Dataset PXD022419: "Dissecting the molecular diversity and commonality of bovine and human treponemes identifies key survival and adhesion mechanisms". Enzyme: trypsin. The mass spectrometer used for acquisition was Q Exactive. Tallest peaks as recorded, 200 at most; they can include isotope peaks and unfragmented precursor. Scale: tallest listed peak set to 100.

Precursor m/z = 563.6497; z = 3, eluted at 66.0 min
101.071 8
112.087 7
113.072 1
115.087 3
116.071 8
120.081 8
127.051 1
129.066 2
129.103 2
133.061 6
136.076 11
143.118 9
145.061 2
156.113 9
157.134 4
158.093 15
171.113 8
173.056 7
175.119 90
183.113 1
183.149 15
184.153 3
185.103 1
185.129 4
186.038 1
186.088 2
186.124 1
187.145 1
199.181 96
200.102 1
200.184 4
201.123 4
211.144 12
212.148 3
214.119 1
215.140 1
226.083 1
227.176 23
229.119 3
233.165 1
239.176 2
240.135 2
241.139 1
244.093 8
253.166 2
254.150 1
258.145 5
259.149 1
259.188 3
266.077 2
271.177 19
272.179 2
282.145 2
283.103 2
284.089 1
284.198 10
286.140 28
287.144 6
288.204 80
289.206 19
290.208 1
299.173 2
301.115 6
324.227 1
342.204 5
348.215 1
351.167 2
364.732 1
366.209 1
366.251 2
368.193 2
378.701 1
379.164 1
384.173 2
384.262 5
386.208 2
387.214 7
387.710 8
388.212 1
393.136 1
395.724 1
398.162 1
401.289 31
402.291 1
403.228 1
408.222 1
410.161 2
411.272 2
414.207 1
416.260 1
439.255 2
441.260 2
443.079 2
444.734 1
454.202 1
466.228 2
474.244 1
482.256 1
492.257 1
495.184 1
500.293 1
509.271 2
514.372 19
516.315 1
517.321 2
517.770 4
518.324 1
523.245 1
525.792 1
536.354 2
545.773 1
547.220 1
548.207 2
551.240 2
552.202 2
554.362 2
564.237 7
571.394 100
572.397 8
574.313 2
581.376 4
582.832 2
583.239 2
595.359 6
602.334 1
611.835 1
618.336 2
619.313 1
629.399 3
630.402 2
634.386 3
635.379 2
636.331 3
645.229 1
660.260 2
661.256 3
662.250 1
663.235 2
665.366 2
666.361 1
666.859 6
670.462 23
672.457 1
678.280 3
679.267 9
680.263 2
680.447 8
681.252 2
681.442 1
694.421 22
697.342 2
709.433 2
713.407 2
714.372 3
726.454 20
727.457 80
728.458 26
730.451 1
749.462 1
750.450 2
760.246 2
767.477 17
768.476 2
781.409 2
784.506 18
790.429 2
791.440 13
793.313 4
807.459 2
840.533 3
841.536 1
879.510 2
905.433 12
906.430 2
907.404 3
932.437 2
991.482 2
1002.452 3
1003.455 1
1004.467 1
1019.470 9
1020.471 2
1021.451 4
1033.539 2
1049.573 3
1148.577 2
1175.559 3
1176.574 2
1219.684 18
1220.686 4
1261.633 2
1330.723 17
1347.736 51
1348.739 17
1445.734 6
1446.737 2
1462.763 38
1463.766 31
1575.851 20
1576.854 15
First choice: LLDQGIAGDNVGLLLR with a sodium ion in place of a proton (+21.982 Da); the site is not settled
Confidence: 0.90
Also possible: none in contention
Observed mass: 1687.927 Da
Assigned peaks:
- Q immonium, 101.071
- R-NH3 immonium, 112.087
- internal-AG, 129.066
- internal-GI-CO, 143.118
- internal-IA-CO, 157.134
- y1-NH3, 158.093
- internal-GI, 171.113
- y1, 175.119
- internal-IA, 185.129
- internal-QG, 186.088
- internal-NV-CO, 186.124
- a2, 199.181
- a2 isotope, 200.184
- internal-LD-CO, 201.123
- internal-NV, 214.119
- b2, 227.176
- internal-LD, 229.119
- internal-DQ, 244.093
- internal-AGD(na), 266.077
- y2-NH3, 271.177
- y2-NH3 isotope, 272.179
- internal-GLL, 284.198
- y2, 288.204
- y2 isotope, 289.206
- y2 2nd isotope, 290.208
- internal-QGI, 299.173
- internal-DQG, 301.115
- b3, 342.204
- y3-NH3, 384.262
- y3, 401.289
- y3 isotope, 402.291
- b5-H2O, 509.271
- y4, 514.372
- y5-NH3, 554.362
- y5, 571.394
- y5 isotope, 572.397
- y13-H2O 2+, 665.366
- y6, 670.462
- y7-NH3, 767.477
- y7-NH3 isotope, 768.476
- y7, 784.506
- b9, 905.433
- b9 isotope, 906.430
- a10, 991.482
- b10-NH3, 1002.452
- b10-NH3 isotope, 1003.455
- b10, 1019.470
- b10 isotope, 1020.471
- y10, 1049.573
- b12, 1175.559
- y12, 1219.684
- y12 isotope, 1220.686
- y13-NH3, 1330.723
- y13, 1347.736
- y13 isotope, 1348.739
- y14-NH3, 1445.734
- y14-NH3 isotope, 1446.737
- y14, 1462.763
- y14 isotope, 1463.766
- y15, 1575.851
- y15 isotope, 1576.854